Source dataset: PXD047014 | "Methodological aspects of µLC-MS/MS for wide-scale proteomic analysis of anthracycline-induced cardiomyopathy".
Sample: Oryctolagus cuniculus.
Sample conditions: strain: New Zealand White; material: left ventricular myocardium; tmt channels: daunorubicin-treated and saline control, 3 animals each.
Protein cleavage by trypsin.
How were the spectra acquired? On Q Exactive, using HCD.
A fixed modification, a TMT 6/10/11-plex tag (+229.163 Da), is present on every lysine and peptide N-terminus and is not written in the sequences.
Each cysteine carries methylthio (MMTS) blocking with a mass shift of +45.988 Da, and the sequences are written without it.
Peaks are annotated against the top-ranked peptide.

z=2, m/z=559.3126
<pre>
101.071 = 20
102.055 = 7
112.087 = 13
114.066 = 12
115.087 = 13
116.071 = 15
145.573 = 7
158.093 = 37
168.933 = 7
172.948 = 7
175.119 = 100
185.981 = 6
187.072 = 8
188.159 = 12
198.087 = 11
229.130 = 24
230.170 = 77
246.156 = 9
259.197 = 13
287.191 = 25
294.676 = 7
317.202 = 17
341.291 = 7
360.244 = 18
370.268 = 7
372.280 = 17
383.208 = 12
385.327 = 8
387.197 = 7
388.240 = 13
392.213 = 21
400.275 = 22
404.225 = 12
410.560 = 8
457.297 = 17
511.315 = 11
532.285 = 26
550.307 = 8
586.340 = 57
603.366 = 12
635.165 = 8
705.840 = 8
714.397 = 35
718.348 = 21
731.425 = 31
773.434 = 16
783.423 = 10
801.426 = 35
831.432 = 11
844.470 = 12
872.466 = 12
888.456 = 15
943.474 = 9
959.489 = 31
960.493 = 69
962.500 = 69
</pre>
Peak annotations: 101.071 [Q immonium]; 102.055 [E immonium]; 112.087 [R-NH3 immonium]; 158.093 [y1-NH3]; 175.119 [y1]; 187.072 [internal GE]; 229.130 [y2-NH3]; 230.170 [tag ion]; 246.156 [y2]; 259.197 [a1]; 287.191 [b1]; 372.280 [a2]; 387.197 [y4-NH3]; 400.275 [b2]; 404.225 [y4]; 457.297 [b3]; 532.285 [y5]; 550.307 [precursor-H2O²⁺]; 586.340 [b4]; 714.397 [b5]; 718.348 [y7]; 773.434 [a6]; 783.423 [b6-H2O]; 801.426 [b6]; 831.432 [y8]; 844.470 [a7]; 872.466 [b7]
Proposed peptides:
  GLGEQSAAR (confidence 0.99)
PTMs: only the fixed ones | Elemental formula: C43[13C]4H81N14[15N]O16 | Calculated mass: 1116.6090 Da | Precursor mass error: +1.4 ppm | Share of listed intensity explained: 58% | Protein match: Sorbin and SH3 domain containing 2 (SORBS2, A0A5F9DU28) | Location: 365-373 | Measured neutral mass: 1116.611 Da | Order not fixed by the main ion series: none